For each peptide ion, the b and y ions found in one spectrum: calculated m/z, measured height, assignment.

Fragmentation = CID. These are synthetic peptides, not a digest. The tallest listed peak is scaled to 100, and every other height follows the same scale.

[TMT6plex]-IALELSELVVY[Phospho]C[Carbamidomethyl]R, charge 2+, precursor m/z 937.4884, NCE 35
1699.858 4 <b12>
1539.827 2 <b11>
1531.723 16 <y12>
1460.686 12 <y11>
1347.601 5 <y10>
1296.798 9 <b10>
1218.559 18 <y9>
1197.729 20 <b9>
1105.475 26 <y8>
1098.661 24 <b8>
1018.443 8 <y7>
985.577 20 <b7>
889.400 100 <y6>
856.534 19 <b6>
776.316 23 <y5>
769.502 20 <b5>
766.365 14 <y12 2+>
730.846 7 <y11 2+>
677.248 21 <y4>
674.304 3 <y10 2+>
656.418 28 <b4>
609.783 3 <y9 2+>
578.179 12 <y3>
553.241 3 <y8 2+>
527.375 9 <b3>
509.725 3 <y7 2+>
445.204 2 <y6 2+>
414.291 20 <b2>
343.254 21 <b1>

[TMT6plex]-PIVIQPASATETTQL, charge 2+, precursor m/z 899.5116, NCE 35
1538.863 13 <b13>
1437.815 8 <b12>
1358.716 10 <y13>
1336.767 17 <b11>
1259.648 6 <y12>
1207.725 13 <b10>
1146.564 22 <y11>
1106.677 18 <b9>
1035.640 16 <b8>
1018.505 59 <y10>
948.608 12 <b7>
921.452 2 <y9>
877.571 43 <b6>
850.415 13 <y8>
780.518 100 <b5>
763.383 11 <y7>
692.346 8 <y6>
652.460 36 <b4>
591.298 4 <y5>
539.375 14 <b3>
462.256 4 <y4>
440.307 11 <b2>
361.208 2 <y3>

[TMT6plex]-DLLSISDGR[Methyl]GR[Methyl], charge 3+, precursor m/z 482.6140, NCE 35
973.540 32 <b7>
858.513 2 <b6>
771.481 4 <b5>
658.397 22 <b4>
629.354 6 <b10 2+>
600.843 7 <b9 2+>
588.321 1 <y5>
571.365 13 <b3>
551.322 9 <y10 2+>
494.780 2 <y9 2+>
473.294 4 <y4>
458.281 12 <b2>
438.238 4 <y8 2+>
394.722 2 <y7 2+>
345.197 7 <b1>
338.180 2 <y6 2+>
294.664 3 <y5 2+>
246.156 7 <y2>
237.151 100 <y4 2+>
189.135 3 <y1>

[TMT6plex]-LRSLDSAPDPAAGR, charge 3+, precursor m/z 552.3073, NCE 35
972.568 1 <b7>
841.416 5 <y9>
740.901 1 <b13 2+>
712.391 1 <b12 2+>
683.347 3 <y7>
676.872 1 <b11 2+>
592.827 100 <b9 2+>
535.267 2 <y11 2+>
486.787 4 <b7 2+>
471.267 47 <y5>
451.269 3 <b6 2+>
407.753 26 <b5 2+>
342.177 1 <y7 2+>

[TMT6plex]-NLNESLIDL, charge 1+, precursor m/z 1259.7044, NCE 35
1128.610 100 <b8>
1013.583 71 <b7>
900.499 59 <b6>
787.415 32 <b5>
700.383 24 <b4>
571.340 9 <b3>
457.297 4 <b2>